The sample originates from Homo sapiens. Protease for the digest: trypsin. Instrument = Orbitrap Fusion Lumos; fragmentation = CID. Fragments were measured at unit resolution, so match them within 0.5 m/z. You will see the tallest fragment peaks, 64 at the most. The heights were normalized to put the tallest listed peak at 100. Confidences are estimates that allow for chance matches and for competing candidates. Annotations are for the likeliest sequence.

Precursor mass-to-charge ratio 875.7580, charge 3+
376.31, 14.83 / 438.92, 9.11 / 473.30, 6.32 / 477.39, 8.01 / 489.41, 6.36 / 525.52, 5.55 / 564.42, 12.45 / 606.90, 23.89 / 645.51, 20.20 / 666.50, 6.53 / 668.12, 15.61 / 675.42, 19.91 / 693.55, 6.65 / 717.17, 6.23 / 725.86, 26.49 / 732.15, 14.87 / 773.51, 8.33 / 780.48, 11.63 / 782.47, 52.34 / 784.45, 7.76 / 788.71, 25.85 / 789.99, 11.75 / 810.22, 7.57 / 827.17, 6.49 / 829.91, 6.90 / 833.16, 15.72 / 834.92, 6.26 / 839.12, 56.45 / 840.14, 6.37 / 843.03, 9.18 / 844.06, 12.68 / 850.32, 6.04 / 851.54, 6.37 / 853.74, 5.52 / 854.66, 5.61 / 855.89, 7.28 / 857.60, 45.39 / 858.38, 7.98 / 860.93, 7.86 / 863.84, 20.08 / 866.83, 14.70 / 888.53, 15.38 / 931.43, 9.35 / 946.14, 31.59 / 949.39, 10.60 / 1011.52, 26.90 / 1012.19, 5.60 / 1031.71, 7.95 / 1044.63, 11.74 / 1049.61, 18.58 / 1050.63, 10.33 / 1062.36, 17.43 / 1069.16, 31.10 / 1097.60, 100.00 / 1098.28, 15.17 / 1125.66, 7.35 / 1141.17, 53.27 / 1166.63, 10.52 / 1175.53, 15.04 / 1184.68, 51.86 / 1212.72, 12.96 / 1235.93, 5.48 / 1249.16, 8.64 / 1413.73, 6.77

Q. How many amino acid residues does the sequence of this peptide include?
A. 23 residues.

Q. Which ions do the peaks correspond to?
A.
y1+ +K(+229.16) 376.31
y2+ +T 477.39
y3+ +S 564.42
y4+ +E 693.55
y5+ +S 780.48
y9+ 1212.72
y9++ 606.90
y11++ +TH 725.86
y12++ +L 782.47
y13++ +L 839.12
y14++ +V 888.53
y15++ +D 946.14
y17++ +DM 1069.16
y18++ +G 1097.60
y18+++ 732.15
y19++ +S 1141.17
y20++ +S 1184.68
y21++ +E 1249.16
b6+ 489.41
b9+ +DMD 850.32
b10+ +V 949.39
b11+ +L 1062.36
b12+ +L 1175.53
b14+ +TH 1413.73
b20++ 1031.71
b22++ +ST 1125.66
y12-H2O++ 773.51
y13-H2O++ 829.91
b10-H2O+ 931.43
b17-H2O++ 863.84
y4-H2O+ or y10++ 675.42
y16++ or y7-NH3+ 1011.52

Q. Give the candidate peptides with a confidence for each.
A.
1) GAESSGDMDVLLTHPSFTSESTK(+229.16): 0.99